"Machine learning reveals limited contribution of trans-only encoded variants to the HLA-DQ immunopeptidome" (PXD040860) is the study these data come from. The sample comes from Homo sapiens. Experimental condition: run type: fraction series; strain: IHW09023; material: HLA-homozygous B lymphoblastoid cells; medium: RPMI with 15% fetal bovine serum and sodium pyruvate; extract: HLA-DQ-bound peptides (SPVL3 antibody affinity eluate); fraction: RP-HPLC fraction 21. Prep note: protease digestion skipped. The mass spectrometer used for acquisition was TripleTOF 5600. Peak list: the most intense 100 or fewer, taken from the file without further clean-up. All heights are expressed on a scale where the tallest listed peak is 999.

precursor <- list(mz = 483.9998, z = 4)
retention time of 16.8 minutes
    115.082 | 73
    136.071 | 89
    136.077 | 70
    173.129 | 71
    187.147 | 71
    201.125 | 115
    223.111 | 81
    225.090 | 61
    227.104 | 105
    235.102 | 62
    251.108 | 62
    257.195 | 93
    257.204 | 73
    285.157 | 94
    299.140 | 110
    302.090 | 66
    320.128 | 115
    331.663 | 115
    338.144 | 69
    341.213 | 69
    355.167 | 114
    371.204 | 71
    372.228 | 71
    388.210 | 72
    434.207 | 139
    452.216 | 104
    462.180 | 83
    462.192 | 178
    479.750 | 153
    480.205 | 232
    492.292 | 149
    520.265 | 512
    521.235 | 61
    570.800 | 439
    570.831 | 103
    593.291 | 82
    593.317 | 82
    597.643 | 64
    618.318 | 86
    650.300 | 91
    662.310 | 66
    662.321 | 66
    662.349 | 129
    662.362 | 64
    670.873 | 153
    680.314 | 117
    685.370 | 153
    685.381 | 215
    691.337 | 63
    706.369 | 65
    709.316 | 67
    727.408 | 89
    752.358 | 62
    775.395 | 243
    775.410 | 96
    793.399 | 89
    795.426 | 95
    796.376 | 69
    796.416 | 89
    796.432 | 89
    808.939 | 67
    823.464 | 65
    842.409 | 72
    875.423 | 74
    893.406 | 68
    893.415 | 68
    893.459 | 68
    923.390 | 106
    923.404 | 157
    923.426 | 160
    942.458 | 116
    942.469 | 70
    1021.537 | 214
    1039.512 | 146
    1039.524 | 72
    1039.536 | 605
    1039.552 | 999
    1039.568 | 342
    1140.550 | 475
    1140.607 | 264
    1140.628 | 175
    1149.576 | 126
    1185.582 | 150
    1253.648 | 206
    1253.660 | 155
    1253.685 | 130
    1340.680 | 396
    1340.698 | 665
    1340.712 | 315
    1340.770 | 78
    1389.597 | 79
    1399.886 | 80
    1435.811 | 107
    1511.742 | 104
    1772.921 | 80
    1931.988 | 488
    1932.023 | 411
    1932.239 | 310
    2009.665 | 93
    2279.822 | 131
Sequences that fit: {"AASSYLSLTPEQWKSHK": "99%"}
Chemical formula: C87H133N23O27
Calculated mass: 1931.9741 Da
Matched intensity: 34%
Protein's organism: Homo sapiens
Stretches of unproven order: E11-Q12, W13-K14, S15-K17
Ion assignments:
- 371.204: y3+
- 685.381: y5+
- 942.469: y7+
- 1039.536: y8+
- 520.265: y8++
- 570.800: y9++
- 1253.660: y10+
- 1340.698: y11+
- 727.408: y12++
- 808.939: y13++
- 597.643: y15+++
- 480.205: b5+
- 593.291: b6+
- 680.314: b7+
- 793.399: b8+
- 795.426: y6-H2O+
- 796.416: y6-NH3+
- 1021.537: y8-H2O+
- 618.318: y10-H2O++
- 662.349: y11-NH3++
- 1772.921: y15-H2O+
- 299.140: b4-H2O+
- 462.192: b5-H2O+
- 662.310: b7-H2O+
- 775.395: b8-H2O+
- 452.216: a5+
- 479.750: precursor-NH3++++
- 136.077: imm Y
- 796.432: y6-H2O+ isotope